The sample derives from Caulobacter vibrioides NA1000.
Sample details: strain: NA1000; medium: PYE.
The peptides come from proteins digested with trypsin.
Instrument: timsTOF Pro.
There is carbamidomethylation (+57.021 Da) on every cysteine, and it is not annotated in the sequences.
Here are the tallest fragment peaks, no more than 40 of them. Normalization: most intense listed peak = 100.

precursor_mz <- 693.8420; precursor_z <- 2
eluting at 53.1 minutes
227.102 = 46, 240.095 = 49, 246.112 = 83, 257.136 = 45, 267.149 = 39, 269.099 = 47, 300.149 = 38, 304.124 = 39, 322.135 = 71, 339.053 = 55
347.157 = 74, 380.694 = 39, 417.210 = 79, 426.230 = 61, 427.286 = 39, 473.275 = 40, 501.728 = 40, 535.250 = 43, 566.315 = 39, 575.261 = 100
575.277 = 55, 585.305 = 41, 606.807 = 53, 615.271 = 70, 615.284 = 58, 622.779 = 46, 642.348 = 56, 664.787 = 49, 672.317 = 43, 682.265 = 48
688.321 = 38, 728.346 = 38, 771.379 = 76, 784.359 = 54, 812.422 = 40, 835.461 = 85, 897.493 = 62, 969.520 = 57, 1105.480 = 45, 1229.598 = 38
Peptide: STSAIDPVSFSLY [favoured, 65%]
Annotation: 812.422 is y7; 347.157 is b4; 575.261 is b6; 672.317 is b7; 771.379 is b8